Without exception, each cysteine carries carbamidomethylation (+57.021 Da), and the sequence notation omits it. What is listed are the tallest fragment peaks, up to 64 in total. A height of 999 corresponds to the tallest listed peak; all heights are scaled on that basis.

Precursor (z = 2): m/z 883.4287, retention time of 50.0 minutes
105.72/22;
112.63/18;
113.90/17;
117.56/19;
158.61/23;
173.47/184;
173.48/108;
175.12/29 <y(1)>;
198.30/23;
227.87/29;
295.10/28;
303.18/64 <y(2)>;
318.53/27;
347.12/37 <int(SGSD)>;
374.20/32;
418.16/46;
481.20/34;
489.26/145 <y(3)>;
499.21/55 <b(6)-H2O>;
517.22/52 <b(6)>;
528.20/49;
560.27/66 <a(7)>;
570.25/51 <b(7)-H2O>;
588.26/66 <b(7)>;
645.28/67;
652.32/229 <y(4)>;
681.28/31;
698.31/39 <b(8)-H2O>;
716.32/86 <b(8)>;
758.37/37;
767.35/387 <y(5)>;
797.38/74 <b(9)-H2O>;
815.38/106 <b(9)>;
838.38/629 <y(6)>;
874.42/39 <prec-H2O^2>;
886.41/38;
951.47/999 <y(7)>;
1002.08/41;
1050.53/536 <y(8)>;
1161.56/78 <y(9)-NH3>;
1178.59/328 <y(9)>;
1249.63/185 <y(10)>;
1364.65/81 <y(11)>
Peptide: GLSGSDAQVLADYWQR (confidence 0.99)
Modifications: none; Calculated mass: 1764.8431 Da; Intensity explained: 83%; Backbone bonds with an ion: 11 of 15; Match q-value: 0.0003; Organism: Schizosaccharomyces japonicus; Measured neutral mass: 1764.843 Da; Residues the ladder does not order: G1-S5

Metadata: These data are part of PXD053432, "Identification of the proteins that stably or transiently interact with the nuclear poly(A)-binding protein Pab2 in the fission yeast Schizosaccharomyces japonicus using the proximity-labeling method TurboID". Sample origin: Schizosaccharomyces japonicus. Recorded for this sample: material: vegetative cells; genotype: Pab2-TurboID fusion; treatment: bait: Pab2-TurboID proximity labeling; extract: streptavidin enrichment of biotinylated proteins. Peptides were generated by digestion with trypsin. Acquisition: HCD on Orbitrap Fusion.